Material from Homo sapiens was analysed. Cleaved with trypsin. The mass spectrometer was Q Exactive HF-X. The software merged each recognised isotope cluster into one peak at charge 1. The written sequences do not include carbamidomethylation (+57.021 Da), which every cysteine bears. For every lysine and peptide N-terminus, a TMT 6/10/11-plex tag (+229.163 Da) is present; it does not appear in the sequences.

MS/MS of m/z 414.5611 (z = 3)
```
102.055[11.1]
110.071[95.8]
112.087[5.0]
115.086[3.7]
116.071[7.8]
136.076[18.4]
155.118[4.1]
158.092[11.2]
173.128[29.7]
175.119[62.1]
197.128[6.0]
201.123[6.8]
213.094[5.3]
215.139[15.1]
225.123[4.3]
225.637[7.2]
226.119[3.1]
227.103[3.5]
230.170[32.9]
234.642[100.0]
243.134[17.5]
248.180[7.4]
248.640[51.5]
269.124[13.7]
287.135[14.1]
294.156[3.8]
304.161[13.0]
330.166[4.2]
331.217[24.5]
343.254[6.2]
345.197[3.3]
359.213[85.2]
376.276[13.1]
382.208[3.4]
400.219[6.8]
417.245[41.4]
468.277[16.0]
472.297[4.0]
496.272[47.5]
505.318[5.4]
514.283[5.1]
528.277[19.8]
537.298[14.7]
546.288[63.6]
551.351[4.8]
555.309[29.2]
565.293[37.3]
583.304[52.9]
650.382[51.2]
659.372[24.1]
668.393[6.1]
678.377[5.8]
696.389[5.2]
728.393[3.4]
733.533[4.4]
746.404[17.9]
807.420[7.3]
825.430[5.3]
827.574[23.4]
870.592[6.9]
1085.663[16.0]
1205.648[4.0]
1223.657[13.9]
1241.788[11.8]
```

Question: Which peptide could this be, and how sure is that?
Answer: EHSLELER
Confidence in the match: 99%

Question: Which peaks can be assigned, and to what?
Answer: 175.12 y1 +R | 304.16 y2 +E | 417.25 y3 +L | 546.29 y4 +E | 659.37 y5 +L | 746.40 y6 +S | 359.21 b1 +E | 496.27 b2 +H | 248.64 b2(2+) | 583.30 b3 +S | 696.39 b4 +L | 825.43 b5 +E | 158.09 y1-NH3 | 287.14 y2-NH3 | 400.22 y3-NH3 | 528.28 y4-H2O | 728.39 y6-H2O | 565.29 b3-H2O | 678.38 b4-H2O | 807.42 b5-H2O | 331.22 a1 | 468.28 a2 | 555.31 a3 | 668.39 a4 | 173.13 int SL-CO | 201.12 int SL | 215.14 int LE-CO | 225.12 int LE-H2O | 243.13 int LE | 330.17 int SLE | 102.06 E immonium | 110.07 H immonium | 112.09 R-NH3 immonium | 230.17 intact tag

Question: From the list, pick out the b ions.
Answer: b1, b2, b3, b4 and b5.

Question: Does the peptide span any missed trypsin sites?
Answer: It has none.